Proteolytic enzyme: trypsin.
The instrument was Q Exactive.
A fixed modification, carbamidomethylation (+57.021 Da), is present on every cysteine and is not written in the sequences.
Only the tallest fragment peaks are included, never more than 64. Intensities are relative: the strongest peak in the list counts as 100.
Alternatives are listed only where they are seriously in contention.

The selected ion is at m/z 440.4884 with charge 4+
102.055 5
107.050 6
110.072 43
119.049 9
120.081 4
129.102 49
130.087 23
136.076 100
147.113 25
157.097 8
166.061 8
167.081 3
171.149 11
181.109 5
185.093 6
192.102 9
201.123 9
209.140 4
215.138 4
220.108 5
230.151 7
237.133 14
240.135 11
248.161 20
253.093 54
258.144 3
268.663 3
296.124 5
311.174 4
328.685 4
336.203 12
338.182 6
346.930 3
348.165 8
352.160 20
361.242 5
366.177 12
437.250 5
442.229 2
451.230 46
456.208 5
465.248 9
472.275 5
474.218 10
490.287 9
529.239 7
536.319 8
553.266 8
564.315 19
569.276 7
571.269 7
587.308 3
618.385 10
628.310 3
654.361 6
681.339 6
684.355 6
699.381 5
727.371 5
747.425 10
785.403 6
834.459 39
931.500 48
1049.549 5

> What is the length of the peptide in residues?
A total of 15 residues.

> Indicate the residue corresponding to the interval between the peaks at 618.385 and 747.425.
The residue matching the gap of 129.040 is glutamate (E), residue mass 129.043.

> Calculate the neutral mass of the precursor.
Evaluating 4 × (m/z − 1.00728) gives 1757.924 Da.

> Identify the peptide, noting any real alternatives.
VVHDIYTPSEKEITK [confident, 98%]

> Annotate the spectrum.
147.113 → y1
248.161 → y2
361.242 → y3
490.287 → y4
618.385 → y5
747.425 → y6
834.459 → y7
931.500 → y8
311.174 → y8+++
336.203 → b3
451.230 → b4
564.315 → b5
727.371 → b6
129.102 → y1-H2O
130.087 → y1-NH3
230.151 → y2-H2O
472.275 → y4-H2O
237.133 → y4-NH3++
171.149 → a2
536.319 → a5
699.381 → a6
157.097 → internal PS-CO
167.081 → internal PS-H2O
185.093 → internal PS
215.138 → internal IT
240.135 → internal EK-H2O
253.093 → internal HD
258.144 → internal EK
352.160 → internal VHD
366.177 → internal HDI
442.229 → internal PSEK
465.248 → internal VHDI
474.218 → internal SEKE
529.239 → internal HDIY
571.269 → internal PSEKE
684.355 → internal PSEKEI
102.055 → imm. E
110.072 → imm. H
136.076 → imm. Y